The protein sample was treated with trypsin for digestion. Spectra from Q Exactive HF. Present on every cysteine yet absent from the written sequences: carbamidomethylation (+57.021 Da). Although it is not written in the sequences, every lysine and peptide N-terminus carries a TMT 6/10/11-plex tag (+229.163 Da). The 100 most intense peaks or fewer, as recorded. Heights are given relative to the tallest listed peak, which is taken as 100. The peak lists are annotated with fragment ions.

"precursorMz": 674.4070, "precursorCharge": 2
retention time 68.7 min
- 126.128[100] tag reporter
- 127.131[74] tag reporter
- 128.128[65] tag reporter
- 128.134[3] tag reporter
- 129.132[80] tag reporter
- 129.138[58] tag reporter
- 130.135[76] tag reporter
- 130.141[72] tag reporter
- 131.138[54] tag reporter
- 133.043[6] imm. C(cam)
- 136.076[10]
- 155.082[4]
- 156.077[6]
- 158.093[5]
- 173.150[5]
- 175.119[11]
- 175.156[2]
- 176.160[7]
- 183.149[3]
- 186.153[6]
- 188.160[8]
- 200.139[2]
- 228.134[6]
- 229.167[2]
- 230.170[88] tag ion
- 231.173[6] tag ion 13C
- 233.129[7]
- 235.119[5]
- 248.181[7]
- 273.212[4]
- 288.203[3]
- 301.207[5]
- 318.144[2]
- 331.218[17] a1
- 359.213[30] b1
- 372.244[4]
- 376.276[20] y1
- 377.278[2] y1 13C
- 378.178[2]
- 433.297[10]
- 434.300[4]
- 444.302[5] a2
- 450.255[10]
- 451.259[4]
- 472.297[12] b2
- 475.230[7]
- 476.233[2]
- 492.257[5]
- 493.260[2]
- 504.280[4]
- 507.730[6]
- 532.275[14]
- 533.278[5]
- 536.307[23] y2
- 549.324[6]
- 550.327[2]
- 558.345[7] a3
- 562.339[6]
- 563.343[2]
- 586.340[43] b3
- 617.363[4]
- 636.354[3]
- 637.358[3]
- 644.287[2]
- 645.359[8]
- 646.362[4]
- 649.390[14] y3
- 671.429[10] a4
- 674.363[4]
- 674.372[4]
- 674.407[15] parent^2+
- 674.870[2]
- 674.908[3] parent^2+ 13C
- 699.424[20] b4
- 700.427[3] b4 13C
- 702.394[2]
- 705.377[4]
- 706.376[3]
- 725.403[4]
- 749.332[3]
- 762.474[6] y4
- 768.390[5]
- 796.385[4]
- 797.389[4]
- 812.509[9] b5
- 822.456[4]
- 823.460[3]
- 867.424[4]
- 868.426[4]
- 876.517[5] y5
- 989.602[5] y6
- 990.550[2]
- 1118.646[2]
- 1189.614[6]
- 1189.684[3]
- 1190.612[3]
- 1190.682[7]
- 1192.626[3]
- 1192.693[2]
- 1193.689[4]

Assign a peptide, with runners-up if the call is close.
ELNIICK
Est. probability: 99%
Probable co-eluting peptide: AACLPLPGYR (2+), giving 175.12: y1 | 372.24: b2 | 492.26: y4 | 532.28: b3 | 645.36: b4 | 702.39: y6